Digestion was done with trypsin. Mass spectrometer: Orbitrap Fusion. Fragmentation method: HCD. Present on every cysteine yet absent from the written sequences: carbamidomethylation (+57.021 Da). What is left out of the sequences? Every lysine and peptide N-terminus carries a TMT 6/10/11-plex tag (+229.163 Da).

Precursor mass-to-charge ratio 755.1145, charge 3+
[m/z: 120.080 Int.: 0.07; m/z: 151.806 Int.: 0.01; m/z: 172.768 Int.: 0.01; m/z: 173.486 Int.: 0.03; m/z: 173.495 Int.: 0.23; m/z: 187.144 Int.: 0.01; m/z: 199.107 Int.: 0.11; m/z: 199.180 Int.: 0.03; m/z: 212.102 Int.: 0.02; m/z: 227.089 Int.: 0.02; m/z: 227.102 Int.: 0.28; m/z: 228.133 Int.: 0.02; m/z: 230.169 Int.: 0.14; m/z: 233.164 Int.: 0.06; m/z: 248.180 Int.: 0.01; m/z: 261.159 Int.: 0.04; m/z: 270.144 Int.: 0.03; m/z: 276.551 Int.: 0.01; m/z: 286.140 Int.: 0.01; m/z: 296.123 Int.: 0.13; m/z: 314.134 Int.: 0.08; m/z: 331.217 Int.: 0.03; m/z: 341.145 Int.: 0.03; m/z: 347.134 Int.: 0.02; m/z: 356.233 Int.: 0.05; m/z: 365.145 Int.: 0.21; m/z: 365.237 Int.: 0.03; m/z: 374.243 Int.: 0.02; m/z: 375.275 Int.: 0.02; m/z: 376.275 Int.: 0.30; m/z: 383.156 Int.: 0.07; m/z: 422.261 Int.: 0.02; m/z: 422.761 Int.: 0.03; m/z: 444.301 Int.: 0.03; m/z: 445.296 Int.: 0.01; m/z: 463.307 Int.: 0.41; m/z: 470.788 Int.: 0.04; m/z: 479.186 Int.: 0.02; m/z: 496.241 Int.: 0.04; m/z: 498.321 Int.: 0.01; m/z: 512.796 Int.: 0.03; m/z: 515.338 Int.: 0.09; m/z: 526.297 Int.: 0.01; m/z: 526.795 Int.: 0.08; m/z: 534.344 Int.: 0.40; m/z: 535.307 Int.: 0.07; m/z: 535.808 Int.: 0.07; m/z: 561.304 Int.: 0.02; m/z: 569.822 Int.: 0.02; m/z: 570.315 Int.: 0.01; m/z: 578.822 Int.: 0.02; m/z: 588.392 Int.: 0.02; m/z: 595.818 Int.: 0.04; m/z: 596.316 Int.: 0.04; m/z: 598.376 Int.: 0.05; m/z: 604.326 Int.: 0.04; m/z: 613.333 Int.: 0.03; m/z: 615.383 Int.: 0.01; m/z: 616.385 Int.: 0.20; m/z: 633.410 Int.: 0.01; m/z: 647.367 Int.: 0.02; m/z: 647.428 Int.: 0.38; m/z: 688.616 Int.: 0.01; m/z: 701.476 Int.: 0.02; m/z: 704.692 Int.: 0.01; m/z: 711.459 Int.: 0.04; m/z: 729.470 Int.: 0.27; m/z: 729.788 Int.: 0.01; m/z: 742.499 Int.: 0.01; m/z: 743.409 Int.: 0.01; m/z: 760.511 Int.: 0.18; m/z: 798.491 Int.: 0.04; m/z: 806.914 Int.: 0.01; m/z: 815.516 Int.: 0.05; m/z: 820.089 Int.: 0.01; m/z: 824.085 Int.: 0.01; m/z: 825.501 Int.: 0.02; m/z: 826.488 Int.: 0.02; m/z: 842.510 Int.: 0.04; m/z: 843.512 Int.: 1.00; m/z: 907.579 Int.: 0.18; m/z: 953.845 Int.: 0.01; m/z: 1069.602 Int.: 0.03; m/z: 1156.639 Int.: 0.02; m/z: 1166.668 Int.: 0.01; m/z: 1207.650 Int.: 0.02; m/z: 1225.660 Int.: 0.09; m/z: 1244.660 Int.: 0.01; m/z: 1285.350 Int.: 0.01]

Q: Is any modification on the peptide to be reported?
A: No, none to report.

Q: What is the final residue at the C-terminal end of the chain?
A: Lysine, K.

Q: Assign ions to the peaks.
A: 376.275: y1 +K, 463.307: y2 +S, 534.344: y3 +A, 647.428: y4 +I, 760.511: y5 +I, 907.579: y6 +F, 331.217: b1 +T, 444.301: b2 +L, 515.338: b3 +A, 616.385: b4 +T, 729.470: b5 +L, 843.512: b6 +N, 1069.602: b8 +PE, 1156.639: b9 +S, 445.296: y2-H2O, 742.499: y5-H2O, 598.376: b4-H2O, 711.459: b5-H2O, 825.501: b6-H2O, 826.488: b6-NH3, 1225.660: b10-H2O, 588.392: a4, 701.476: a5, 815.516: a6, 199.107: int. PE-CO, 212.102: int. NP, 227.102: int. PE, 228.133: int. LN, 233.164: int. LF-CO, 261.159: int. LF, 296.123: int. PES-H2O, 314.134: int. PES, 341.145: int. NPE, 374.243: int. LFI, 120.080: imm(F), 230.169: cleaved tag

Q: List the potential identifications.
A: TLATLNPESSLFIIASK
Confidence: 0.99

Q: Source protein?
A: Glucose-6-phosphate isomerase (GPI, P08059), residues 195 to 211 (shared; other genes: 1).

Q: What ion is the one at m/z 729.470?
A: You are looking at b5 at m/z 729.470, which corresponds to the first 5 residues (TLATL), charge 1+.

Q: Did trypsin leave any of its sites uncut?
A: Zero missed sites.